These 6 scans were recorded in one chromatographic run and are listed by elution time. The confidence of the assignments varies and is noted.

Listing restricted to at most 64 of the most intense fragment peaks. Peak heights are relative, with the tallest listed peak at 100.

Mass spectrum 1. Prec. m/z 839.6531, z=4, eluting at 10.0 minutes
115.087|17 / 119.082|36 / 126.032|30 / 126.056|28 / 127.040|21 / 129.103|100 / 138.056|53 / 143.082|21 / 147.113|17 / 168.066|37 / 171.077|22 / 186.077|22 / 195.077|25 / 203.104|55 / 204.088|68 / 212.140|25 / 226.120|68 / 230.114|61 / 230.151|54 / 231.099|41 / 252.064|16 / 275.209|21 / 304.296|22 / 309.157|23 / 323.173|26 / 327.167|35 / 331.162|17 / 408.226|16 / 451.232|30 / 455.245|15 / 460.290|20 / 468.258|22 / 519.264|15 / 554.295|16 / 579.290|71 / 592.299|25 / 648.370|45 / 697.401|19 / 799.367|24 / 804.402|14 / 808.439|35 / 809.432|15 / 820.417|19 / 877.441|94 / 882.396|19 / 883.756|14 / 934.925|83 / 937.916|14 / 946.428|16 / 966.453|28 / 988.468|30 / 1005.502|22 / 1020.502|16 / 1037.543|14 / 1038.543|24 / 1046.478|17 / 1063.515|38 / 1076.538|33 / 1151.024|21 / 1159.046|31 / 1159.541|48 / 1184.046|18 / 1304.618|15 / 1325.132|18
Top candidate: TQTKPPQQQPQTVQSQEDNNAQGGDSTANKK via the M+2 peak
Reliability: about even, 55%
Could also be: TQTKPPQQQPQ[Deamidated]TVQSQEDNNAQGGDSTANKK via the M+1 peak - less likely, 35%
The extra dalton could be deamidation or an isotope peak.
Neutral mass: 3354.583 Da (M+2 peak)
Peaks accounted for (best match):
115.087|17 none / 119.082|36 none / 126.032|30 none / 126.056|28 none / 127.040|21 none / 129.103|100 y1-H2O / 138.056|53 none / 143.082|21 none / 147.113|17 y1 / 168.066|37 none / 171.077|22 none / 186.077|22 none / 195.077|25 none / 203.104|55 none / 204.088|68 none / 212.140|25 none / 226.120|68 none / 230.114|61 b2 / 230.151|54 none / 231.099|41 none / 252.064|16 none / 275.209|21 y2 / 304.296|22 none / 309.157|23 internal PQT-H2O / 323.173|26 internal PPQ / 327.167|35 internal PQT / 331.162|17 b3 / 408.226|16 none / 451.232|30 internal PPQQ / 455.245|15 b8++ / 460.290|20 y4 / 468.258|22 none / 519.264|15 none / 554.295|16 internal PQTVQ / 579.290|71 internal PPQQQ / 592.299|25 none / 648.370|45 y6 / 697.401|19 none / 799.367|24 none / 804.402|14 none / 808.439|35 none / 809.432|15 none / 820.417|19 y8 / 877.441|94 y9 / 882.396|19 y17++ / 883.756|14 none / 934.925|83 none / 937.916|14 y18-NH3++ / 946.428|16 y18++ / 966.453|28 none / 988.468|30 y10-NH3 / 1005.502|22 y10 / 1020.502|16 none / 1037.543|14 b9 / 1038.543|24 b9 iso1 / 1046.478|17 y20++ / 1063.515|38 none / 1076.538|33 y11 / 1151.024|21 none / 1159.046|31 y22++ / 1159.541|48 y22++ iso1 / 1184.046|18 none / 1304.618|15 y13 / 1325.132|18 none

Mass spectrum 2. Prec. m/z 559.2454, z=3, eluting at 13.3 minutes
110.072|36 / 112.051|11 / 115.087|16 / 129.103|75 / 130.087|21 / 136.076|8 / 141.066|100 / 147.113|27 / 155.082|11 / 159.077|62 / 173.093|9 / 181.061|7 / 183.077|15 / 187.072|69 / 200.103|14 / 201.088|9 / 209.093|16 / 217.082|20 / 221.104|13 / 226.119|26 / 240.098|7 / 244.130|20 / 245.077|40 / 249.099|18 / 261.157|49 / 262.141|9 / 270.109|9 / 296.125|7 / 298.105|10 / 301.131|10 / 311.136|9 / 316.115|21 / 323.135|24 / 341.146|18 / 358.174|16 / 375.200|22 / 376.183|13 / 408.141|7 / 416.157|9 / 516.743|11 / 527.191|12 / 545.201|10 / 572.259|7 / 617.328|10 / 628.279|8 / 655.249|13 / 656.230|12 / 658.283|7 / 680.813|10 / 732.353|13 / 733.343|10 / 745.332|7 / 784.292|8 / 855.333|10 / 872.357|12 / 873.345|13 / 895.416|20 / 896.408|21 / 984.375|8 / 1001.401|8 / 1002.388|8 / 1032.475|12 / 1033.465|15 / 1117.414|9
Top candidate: ADEAQ[Deamidated]QHYDEINNK
Reliability: about even, 50%
Could also be: ADEAQQ[Deamidated]HYDEINNK - about even, 45%
The doubt is over which residue is modified.
Neutral mass: 1674.714 Da
Peaks accounted for (best match):
110.072|36 imm H / 112.051|11 none / 115.087|16 none / 129.103|75 y1-H2O / 130.087|21 y1-NH3 / 136.076|8 imm Y / 141.066|100 none / 147.113|27 y1 / 155.082|11 none / 159.077|62 a2 / 173.093|9 none / 181.061|7 none / 183.077|15 none / 187.072|69 b2 / 200.103|14 none / 201.088|9 none / 209.093|16 none / 217.082|20 none / 221.104|13 none / 226.119|26 none / 240.098|7 none / 244.130|20 y2-NH3 / 245.077|40 none / 249.099|18 none / 261.157|49 y2 / 262.141|9 none / 270.109|9 none / 296.125|7 none / 298.105|10 b3-H2O / 301.131|10 none / 311.136|9 none / 316.115|21 b3 / 323.135|24 none / 341.146|18 none / 358.174|16 y3-NH3 / 375.200|22 y3 / 376.183|13 none / 408.141|7 internal YDE / 416.157|9 internal HYD / 516.743|11 y8++ / 527.191|12 none / 545.201|10 internal HYDE / 572.259|7 y9-NH3++ / 617.328|10 y5 / 628.279|8 none / 655.249|13 none / 656.230|12 none / 658.283|7 none / 680.813|10 y11++ / 732.353|13 y6 / 733.343|10 none / 745.332|7 y12++ / 784.292|8 none / 855.333|10 none / 872.357|12 none / 873.345|13 none / 895.416|20 y7 / 896.408|21 none / 984.375|8 none / 1001.401|8 none / 1002.388|8 none / 1032.475|12 y8 / 1033.465|15 none / 1117.414|9 none

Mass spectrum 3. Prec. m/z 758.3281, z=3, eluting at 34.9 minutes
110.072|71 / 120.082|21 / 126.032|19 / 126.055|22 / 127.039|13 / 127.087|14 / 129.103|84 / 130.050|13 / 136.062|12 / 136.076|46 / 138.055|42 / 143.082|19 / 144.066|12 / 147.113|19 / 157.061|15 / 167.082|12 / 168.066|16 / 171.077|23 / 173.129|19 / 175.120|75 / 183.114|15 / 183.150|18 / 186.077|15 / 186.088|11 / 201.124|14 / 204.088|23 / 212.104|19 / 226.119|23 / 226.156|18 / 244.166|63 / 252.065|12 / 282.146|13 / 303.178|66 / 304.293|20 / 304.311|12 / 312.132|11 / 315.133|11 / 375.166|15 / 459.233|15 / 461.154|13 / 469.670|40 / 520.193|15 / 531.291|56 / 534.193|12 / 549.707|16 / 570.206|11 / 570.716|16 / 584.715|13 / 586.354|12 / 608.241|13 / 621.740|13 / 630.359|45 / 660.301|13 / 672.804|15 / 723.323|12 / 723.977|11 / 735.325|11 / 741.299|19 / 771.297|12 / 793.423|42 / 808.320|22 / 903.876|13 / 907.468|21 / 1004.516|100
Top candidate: SLNNN[Deamidated]NAEET[Phospho]TPNYVVEQR
Reliability: less likely, 20%
Could also be: SLNN[Deamidated]NNAEET[Phospho]TPNYVVEQR - less likely, 20%; SLNNNN[Deamidated]AEET[Phospho]TPNYVVEQR - less likely, 20%; SLN[Deamidated]NNNAEET[Phospho]TPNYVVEQR - less likely, 15%
Neutral mass: 2271.962 Da
Peaks accounted for (best match):
110.072|71 none / 120.082|21 none / 126.032|19 none / 126.055|22 none / 127.039|13 none / 127.087|14 none / 129.103|84 none / 130.050|13 none / 136.062|12 none / 136.076|46 imm Y / 138.055|42 none / 143.082|19 none / 144.066|12 none / 147.113|19 none / 157.061|15 none / 167.082|12 none / 168.066|16 none / 171.077|23 none / 173.129|19 a2 / 175.120|75 y1 / 183.114|15 b2-H2O / 183.150|18 none / 186.077|15 none / 186.088|11 none / 201.124|14 b2 / 204.088|23 none / 212.104|19 none / 226.119|23 none / 226.156|18 none / 244.166|63 none / 252.065|12 none / 282.146|13 none / 303.178|66 y2 / 304.293|20 none / 304.311|12 none / 312.132|11 none / 315.133|11 internal NAE / 375.166|15 internal PNY / 459.233|15 none / 461.154|13 none / 469.670|40 none / 520.193|15 none / 531.291|56 y4 / 534.193|12 none / 549.707|16 none / 570.206|11 none / 570.716|16 none / 584.715|13 none / 586.354|12 none / 608.241|13 none / 621.740|13 none / 630.359|45 y5 / 660.301|13 none / 672.804|15 none / 723.323|12 none / 723.977|11 none / 735.325|11 none / 741.299|19 none / 771.297|12 none / 793.423|42 y6 / 808.320|22 none / 903.876|13 none / 907.468|21 y7 / 1004.516|100 y8

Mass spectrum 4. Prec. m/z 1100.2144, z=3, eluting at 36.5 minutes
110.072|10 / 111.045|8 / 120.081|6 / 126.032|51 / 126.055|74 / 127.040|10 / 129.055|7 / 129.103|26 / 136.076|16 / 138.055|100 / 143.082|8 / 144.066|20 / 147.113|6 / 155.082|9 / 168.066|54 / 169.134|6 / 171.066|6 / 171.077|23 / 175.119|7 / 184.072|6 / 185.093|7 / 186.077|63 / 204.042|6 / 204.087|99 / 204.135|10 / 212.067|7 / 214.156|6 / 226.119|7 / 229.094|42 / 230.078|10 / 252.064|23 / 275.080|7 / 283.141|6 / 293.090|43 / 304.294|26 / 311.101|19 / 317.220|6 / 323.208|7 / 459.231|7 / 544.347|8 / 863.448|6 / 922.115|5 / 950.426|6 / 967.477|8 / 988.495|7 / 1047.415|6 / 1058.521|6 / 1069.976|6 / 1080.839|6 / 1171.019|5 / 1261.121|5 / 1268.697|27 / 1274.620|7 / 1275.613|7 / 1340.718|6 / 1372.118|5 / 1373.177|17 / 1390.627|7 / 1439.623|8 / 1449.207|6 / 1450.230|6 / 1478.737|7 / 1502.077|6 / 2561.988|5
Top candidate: NNIGPGPVSN[Deamidated]IQESYSGQNAPTGRPTDVQIGK via the M+2 peak
Reliability: more likely than not, 65%
Could also be: NNIGPGPVSNIQ[Deamidated]ESYSGQNAPTGRPTDVQIGK via the M+2 peak - less likely, 15%; NNIGPGPVSNIQESYSGQNAPTGRPTDVQIGK via the M+3 peak - less likely, 5%
The extra dalton could be deamidation or an isotope peak.
Neutral mass: 3297.621 Da (M+2 peak)
Peaks accounted for (best match):
110.072|10 none / 111.045|8 none / 120.081|6 none / 126.032|51 none / 126.055|74 none / 127.040|10 none / 129.055|7 none / 129.103|26 y1-H2O / 136.076|16 imm Y / 138.055|100 none / 143.082|8 none / 144.066|20 none / 147.113|6 y1 / 155.082|9 none / 168.066|54 none / 169.134|6 none / 171.066|6 none / 171.077|23 none / 175.119|7 none / 184.072|6 none / 185.093|7 none / 186.077|63 none / 204.042|6 none / 204.087|99 none / 204.135|10 y2 / 212.067|7 b2-NH3 / 214.156|6 none / 226.119|7 none / 229.094|42 b2 / 230.078|10 none / 252.064|23 none / 275.080|7 none / 283.141|6 none / 293.090|43 none / 304.294|26 none / 311.101|19 none / 317.220|6 y3 / 323.208|7 none / 459.231|7 none / 544.347|8 y5 / 863.448|6 y17++ / 922.115|5 none / 950.426|6 none / 967.477|8 none / 988.495|7 y19++ / 1047.415|6 none / 1058.521|6 none / 1069.976|6 none / 1080.839|6 none / 1171.019|5 none / 1261.121|5 none / 1268.697|27 y12 / 1274.620|7 y24++ / 1275.613|7 none / 1340.718|6 none / 1372.118|5 none / 1373.177|17 none / 1390.627|7 none / 1439.623|8 none / 1449.207|6 none / 1450.230|6 none / 1478.737|7 none / 1502.077|6 none / 2561.988|5 none

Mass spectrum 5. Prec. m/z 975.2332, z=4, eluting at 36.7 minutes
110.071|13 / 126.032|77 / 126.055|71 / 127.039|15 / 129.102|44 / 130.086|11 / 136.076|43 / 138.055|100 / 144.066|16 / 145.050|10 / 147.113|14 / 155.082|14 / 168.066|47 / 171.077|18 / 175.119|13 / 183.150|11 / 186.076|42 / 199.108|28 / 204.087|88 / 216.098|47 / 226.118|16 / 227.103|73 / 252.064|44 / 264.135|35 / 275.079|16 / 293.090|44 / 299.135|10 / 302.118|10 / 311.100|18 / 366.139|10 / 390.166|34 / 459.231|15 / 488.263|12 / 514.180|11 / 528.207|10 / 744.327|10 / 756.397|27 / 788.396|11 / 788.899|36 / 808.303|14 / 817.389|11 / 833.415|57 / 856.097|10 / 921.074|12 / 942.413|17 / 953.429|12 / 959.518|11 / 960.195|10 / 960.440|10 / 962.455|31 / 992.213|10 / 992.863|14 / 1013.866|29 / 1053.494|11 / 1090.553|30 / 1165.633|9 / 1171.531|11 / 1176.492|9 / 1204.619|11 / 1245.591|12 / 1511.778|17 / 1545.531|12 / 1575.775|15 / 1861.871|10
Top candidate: SQPEYSSPPPPS[Phospho]RPGQAPPVALP[Oxidation]GMAIKEPSSGPNFK via the M+2 peak
Reliability: less likely, 30%
Could also be: SQPEYSS[Phospho]PPPPSRPGQAPPVALPGM[Oxidation]AIKEPSSGPNFK via the M+2 peak - less likely, 15%; SQPEYSSPPPPS[Phospho]RPGQAPPVALPGM[Oxidation]AIKEPSSGPNFK via the M+2 peak - less likely, 5%
The doubt is over which residue is modified.
Neutral mass: 3896.904 Da (M+2 peak)
Peaks accounted for (best match):
110.071|13 none / 126.032|77 none / 126.055|71 none / 127.039|15 none / 129.102|44 y1-H2O / 130.086|11 y1-NH3 / 136.076|43 imm Y / 138.055|100 none / 144.066|16 none / 145.050|10 none / 147.113|14 y1 / 155.082|14 none / 168.066|47 none / 171.077|18 none / 175.119|13 none / 183.150|11 none / 186.076|42 none / 199.108|28 none / 204.087|88 none / 216.098|47 b2 / 226.118|16 none / 227.103|73 none / 252.064|44 none / 264.135|35 none / 275.079|16 none / 293.090|44 none / 299.135|10 none / 302.118|10 none / 311.100|18 none / 366.139|10 none / 390.166|34 none / 459.231|15 none / 488.263|12 none / 514.180|11 none / 528.207|10 none / 744.327|10 none / 756.397|27 none / 788.396|11 y15++ / 788.899|36 y15++ iso1 / 808.303|14 none / 817.389|11 none / 833.415|57 y8 / 856.097|10 none / 921.074|12 none / 942.413|17 none / 953.429|12 none / 959.518|11 none / 960.195|10 none / 960.440|10 none / 962.455|31 y9 / 992.213|10 none / 992.863|14 none / 1013.866|29 none / 1053.494|11 none / 1090.553|30 y10 / 1165.633|9 none / 1171.531|11 none / 1176.492|9 none / 1204.619|11 none / 1245.591|12 none / 1511.778|17 none / 1545.531|12 none / 1575.775|15 y15 / 1861.871|10 none

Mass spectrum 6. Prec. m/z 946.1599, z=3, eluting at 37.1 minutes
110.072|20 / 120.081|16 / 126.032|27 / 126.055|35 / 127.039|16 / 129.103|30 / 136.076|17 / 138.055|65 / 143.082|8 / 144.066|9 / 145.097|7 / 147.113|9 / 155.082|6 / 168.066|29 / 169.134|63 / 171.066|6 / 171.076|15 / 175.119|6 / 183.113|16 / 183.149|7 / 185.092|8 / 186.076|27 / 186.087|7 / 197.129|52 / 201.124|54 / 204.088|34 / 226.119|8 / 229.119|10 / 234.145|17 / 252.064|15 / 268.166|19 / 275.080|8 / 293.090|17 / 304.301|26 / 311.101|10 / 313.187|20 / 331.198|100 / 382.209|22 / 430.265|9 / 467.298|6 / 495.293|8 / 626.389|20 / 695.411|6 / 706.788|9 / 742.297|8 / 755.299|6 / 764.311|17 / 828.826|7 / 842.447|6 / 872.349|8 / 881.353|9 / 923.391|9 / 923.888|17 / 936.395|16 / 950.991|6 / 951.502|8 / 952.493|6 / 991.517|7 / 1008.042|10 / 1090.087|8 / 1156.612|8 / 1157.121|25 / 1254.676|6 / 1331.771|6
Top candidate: EVPVANLIDLEHSQDRPKS[Phospho]PVVPSK via the M+2 peak
Reliability: highly likely, 85%
Could also be: EVPVANLIDLEHS[Phospho]QDRPKSPVVPSK via the M+2 peak - less likely, 5%
The doubt is over which residue is modified.
Modified residues: phosphorylation on S19
Neutral mass: 2835.458 Da (M+2 peak)
Peaks accounted for (best match):
110.072|20 imm H / 120.081|16 none / 126.032|27 none / 126.055|35 none / 127.039|16 none / 129.103|30 y1-H2O / 136.076|17 none / 138.055|65 none / 143.082|8 none / 144.066|9 none / 145.097|7 none / 147.113|9 y1 / 155.082|6 none / 168.066|29 none / 169.134|63 none / 171.066|6 none / 171.076|15 none / 175.119|6 none / 183.113|16 none / 183.149|7 none / 185.092|8 none / 186.076|27 none / 186.087|7 none / 197.129|52 none / 201.124|54 a2 / 204.088|34 none / 226.119|8 none / 229.119|10 b2 / 234.145|17 y2 / 252.064|15 none / 268.166|19 internal PVA / 275.080|8 none / 293.090|17 none / 304.301|26 none / 311.101|10 none / 313.187|20 y3-H2O / 331.198|100 y3 / 382.209|22 internal PVAN / 430.265|9 y4 / 467.298|6 none / 495.293|8 internal PVANL / 626.389|20 y6 / 695.411|6 y7-H3PO4 / 706.788|9 none / 742.297|8 none / 755.299|6 none / 764.311|17 none / 828.826|7 none / 842.447|6 none / 872.349|8 none / 881.353|9 none / 923.391|9 none / 923.888|17 none / 936.395|16 none / 950.991|6 y17-H3PO4++ / 951.502|8 none / 952.493|6 none / 991.517|7 none / 1008.042|10 none / 1090.087|8 none / 1156.612|8 none / 1157.121|25 none / 1254.676|6 y23-H3PO4++ / 1331.771|6 none

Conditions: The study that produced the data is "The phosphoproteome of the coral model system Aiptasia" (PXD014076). Sampled organism(s): Exaiptasia diaphana. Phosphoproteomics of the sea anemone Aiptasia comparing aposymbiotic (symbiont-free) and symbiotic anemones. The sample: material: whole anemones; extract: TiO2 phosphopeptide enrichment after high pH fractionation. Protease for the digest: trypsin. Fragmentation used: HCD.